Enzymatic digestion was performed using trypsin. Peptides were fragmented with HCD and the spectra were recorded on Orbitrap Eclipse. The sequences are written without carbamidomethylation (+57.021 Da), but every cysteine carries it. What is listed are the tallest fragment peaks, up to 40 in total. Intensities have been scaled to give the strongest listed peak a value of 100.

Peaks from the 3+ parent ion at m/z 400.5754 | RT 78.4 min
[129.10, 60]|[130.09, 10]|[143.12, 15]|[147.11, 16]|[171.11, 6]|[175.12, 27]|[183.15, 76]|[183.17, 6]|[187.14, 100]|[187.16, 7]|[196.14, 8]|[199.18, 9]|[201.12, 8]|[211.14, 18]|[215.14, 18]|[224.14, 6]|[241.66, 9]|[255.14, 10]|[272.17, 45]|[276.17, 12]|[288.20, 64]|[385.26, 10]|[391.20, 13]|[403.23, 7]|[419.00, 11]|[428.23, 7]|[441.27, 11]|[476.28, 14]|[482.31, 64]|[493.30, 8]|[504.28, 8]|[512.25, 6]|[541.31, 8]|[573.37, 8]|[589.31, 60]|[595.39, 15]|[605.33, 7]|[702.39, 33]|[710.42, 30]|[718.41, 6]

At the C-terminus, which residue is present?
R, arginine.

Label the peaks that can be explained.
m/z 175.12: y(1) +R
m/z 272.17: y(2) +P
m/z 385.26: y(3) +L
m/z 482.31: y(4) +P
m/z 241.66: y(4)++
m/z 595.39: y(5) +L
m/z 710.42: y(6) +D
m/z 493.30: y(8)++ +FK
m/z 215.14: b(2) +TI
m/z 605.33: b(5) +FKD
m/z 718.41: b(6) +L
m/z 255.14: y(2)-NH3
m/z 187.14: a(2)
m/z 183.15: internal LP-CO
m/z 211.14: internal LP
m/z 276.17: internal FK
m/z 391.20: internal FKD
m/z 504.28: internal IFKD

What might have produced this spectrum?
TIFKDLPLPR (very strong)